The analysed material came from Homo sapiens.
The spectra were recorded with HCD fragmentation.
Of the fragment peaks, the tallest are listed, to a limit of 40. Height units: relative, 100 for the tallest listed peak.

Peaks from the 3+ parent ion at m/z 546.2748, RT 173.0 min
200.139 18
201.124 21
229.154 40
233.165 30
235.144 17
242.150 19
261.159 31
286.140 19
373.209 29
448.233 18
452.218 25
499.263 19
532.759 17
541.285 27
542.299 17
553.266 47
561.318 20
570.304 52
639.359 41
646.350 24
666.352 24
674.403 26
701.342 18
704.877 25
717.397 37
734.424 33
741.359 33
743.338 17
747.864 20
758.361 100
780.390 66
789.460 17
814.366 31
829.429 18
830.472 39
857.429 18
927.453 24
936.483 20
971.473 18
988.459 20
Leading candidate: DRNLAMGVNLTSMSK
Conf.: confident, 99%
Next best: none
Formula: C66H117N21O23S2
Explained intensity: 36%
Bond coverage: 8 of 14
Observed mass: 1635.803 Da
Residues whose order the peaks leave open: D1-L4, S12-K15
Marked peaks: 452.22 y4, 499.26 b4, 553.27 y5, 570.30 b5, 666.35 y6, 701.34 b6, 758.36 b7, 780.39 y7, 857.43 b8, 936.48 y9, 971.47 b9